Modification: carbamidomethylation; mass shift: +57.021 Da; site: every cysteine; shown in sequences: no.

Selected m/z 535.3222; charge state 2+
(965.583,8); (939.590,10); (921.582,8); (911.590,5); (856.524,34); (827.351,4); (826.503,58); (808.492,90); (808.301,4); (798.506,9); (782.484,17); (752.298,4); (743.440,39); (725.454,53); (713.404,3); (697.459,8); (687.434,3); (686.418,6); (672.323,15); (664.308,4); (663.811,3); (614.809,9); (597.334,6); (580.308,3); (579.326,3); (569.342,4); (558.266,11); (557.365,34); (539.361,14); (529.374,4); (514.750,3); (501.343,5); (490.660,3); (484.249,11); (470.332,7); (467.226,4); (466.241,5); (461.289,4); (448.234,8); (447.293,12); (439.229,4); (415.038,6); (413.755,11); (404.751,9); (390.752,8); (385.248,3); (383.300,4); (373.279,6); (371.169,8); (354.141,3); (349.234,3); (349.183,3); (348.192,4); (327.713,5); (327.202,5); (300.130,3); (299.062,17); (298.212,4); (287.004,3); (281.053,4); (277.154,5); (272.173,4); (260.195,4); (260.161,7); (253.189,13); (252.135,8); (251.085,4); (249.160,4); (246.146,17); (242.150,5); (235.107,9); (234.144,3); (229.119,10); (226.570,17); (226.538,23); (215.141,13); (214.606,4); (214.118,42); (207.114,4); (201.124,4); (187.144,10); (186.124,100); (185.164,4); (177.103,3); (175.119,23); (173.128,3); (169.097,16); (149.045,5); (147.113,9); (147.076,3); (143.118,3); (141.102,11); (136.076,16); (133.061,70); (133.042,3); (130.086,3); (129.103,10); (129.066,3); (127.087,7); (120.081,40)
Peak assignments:
129.103: y1-H2O
130.086: y1-NH3
147.113: y1
186.124: a2
214.118: b2
242.150: GAI internal
260.195: y2
298.212: AIL internal
300.130: GGQG internal
327.202: b3
373.279: y3
501.343: y5
686.418: y7
743.440: y8
856.524: y9
Likeliest peptide: NVIGGQGAILK
Confidence in the match: confident, 99%
Alternatives: none in contention
Calculated mass: 1068.6291 Da; Precursor mass error: +0.7 ppm; Explained intensity: 23%; Bond coverage: 7 of 10; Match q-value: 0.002; Protein: Amidohydrolase (CBS1_09760, A0ABX5QU55)

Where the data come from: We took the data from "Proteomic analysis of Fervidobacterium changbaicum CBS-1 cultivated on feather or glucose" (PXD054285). Sample: Fervidobacterium changbaicum. Proteins were proteolysed with trypsin. Spectra from Orbitrap Exploris 480.